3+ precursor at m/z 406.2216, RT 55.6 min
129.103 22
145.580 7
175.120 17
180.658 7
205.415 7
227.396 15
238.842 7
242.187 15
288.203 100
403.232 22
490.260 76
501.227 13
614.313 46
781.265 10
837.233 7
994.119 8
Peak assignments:
y1	175.12
b2	242.19
y2	288.20
y3	403.23
y4	490.26
b6	614.31
Best hit: LKEAGDISDLR
Probability: 99%
Runners-up: none
PTMs: none; Theoretical neutral mass: 1215.6459 Da; Error: -2.4 ppm; Cleavages seen: 6 of 10; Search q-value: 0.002; Neutral mass: 1215.643 Da; Order taken from the database: L1-K2, E3-D6

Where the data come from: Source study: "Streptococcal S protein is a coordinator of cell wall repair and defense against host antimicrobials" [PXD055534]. The sample was taken from Streptococcus pneumoniae D39. Sample conditions: strain: D39; material: cell lysate; medium: C+Y medium; time: exponential phase (OD600 0.2); extract: GFP-Trap pull-down. Digestion enzyme: trypsin. Source instrument: Orbitrap Exploris 480.